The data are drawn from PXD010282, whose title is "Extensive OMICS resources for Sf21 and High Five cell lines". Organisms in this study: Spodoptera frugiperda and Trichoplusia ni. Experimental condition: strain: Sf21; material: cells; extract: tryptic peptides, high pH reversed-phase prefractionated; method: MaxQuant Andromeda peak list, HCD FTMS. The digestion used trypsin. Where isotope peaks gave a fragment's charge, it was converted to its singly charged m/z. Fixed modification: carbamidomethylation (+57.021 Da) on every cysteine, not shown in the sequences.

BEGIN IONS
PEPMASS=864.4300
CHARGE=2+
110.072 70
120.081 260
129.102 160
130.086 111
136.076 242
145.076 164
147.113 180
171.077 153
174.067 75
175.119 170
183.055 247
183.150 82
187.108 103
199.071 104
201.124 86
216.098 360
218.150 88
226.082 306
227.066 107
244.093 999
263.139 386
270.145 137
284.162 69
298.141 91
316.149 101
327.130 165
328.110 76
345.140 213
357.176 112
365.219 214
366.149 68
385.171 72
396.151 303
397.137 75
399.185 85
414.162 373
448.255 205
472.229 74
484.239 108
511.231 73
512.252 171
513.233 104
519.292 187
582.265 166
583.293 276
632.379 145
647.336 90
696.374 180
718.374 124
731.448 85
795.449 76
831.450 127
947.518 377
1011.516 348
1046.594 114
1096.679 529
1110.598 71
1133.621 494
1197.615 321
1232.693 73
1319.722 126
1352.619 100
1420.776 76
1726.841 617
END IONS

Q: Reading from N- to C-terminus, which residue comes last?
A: Lysine, symbol K.

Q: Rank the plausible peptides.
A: NETSVSVSEVLAM(ox)FAK [99%]

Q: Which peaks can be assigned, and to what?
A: [(120.08, "imm F"), (129.10, "y1-H2O"), (130.09, "y1-NH3"), (147.11, "y1"), (187.11, "int SV"), (201.12, "y2-NH3"), (216.10, "a2"), (218.15, "y2"), (226.08, "b2-H2O"), (227.07, "b2-NH3"), (244.09, "b2"), (298.14, "int VSE-H2O"), (316.15, "int VSE"), (327.13, "b3-H2O"), (328.11, "b3-NH3"), (345.14, "b3"), (365.22, "y3"), (366.15, "int AM(ox)F"), (414.16, "b4-H2O"), (448.26, "y4-CH4SO"), (512.25, "y4"), (513.23, "b5-H2O"), (519.29, "y5-CH4SO"), (583.29, "y5"), (632.38, "y6-CH4SO"), (696.37, "y6"), (731.45, "y7-CH4SO"), (795.45, "y7"), (947.52, "y9-CH4SO"), (1011.52, "y9"), (1046.59, "y10-CH4SO"), (1110.60, "y10"), (1133.62, "y11-CH4SO"), (1197.62, "y11"), (1232.69, "y12-CH4SO"), (1319.72, "y13-CH4SO"), (1420.78, "y14-CH4SO")]

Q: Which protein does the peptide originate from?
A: S-methyl-5'-thioadenosine phosphorylase (LOC118269290, A0A9R0DW69, Spodoptera frugiperda), residues 419 to 434.

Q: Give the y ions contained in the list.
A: y1, y2, y3, y4, y5, y6, y7, y9, y10 and y11.

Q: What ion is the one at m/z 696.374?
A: The ion y6 gives the peak at m/z 696.374; it corresponds to the last 6 residues (LAMFAK), charge 1+.

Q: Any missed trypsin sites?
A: Zero.